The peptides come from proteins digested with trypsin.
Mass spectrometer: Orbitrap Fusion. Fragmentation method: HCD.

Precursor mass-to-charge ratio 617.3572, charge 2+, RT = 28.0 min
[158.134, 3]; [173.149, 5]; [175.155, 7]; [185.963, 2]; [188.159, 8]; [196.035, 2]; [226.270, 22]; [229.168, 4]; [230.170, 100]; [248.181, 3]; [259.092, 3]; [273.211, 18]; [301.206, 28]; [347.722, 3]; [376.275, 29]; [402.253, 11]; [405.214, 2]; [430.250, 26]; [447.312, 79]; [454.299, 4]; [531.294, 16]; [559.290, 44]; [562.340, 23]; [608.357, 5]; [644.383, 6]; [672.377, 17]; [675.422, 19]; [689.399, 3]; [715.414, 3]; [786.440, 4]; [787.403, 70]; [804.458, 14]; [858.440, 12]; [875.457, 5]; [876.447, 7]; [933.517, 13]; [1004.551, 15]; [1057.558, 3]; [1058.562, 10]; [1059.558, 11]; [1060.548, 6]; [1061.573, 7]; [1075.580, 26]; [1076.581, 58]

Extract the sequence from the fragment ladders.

Precursor neutral mass is 1232.700 Da (m/z 617.3572, charge state 2+).

y ions read from the C-terminal end; the starting point is water plus a proton (19.018):
y1 376.275: +357.257 = K(+229.16)
y2 447.312: +71.037 = A
y3 562.340: +115.028 = D
y4 675.422: +113.082 = L/I
y5 804.458: +129.036 = E
y6 933.517: +129.059 = E
From the last y ion up to MH+: 300.19 = A with the terminal +229.16

Starting from a proton (1.007), the b series reads from the N-terminus:
b1 301.206: +300.199 = A with the terminal +229.16
b2 430.250: +129.044 = E
b3 559.290: +129.040 = E
b4 672.377: +113.087 = L/I
b5 787.403: +115.026 = D
b6 858.440: +71.037 = A
The last b ion falls 357.26 short of MH+ minus water, which corresponds to K(+229.16)

For the matched peptide, (tmt)-AEEIDAK(tmt), the calculated mass is 1232.702 Da. Caveat: nothing in these steps tells L from I.

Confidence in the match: secure
Fragment annotation: 376.275 (y(1)) | 447.312 (y(2)) | 562.340 (y(3)) | 675.422 (y(4)) | 804.458 (y(5)) | 933.517 (y(6)) | 301.206 (b(1)) | 430.250 (b(2)) | 559.290 (b(3)) | 672.377 (b(4)) | 787.403 (b(5)) | 858.440 (b(6)) | 273.211 (a(1)) | 402.253 (a(2)) | 531.294 (a(3)) | 644.383 (a(4)) | 608.357 (precursor-H2O²⁺) | 259.092 (internal-EE) | 230.170 (cleaved tag)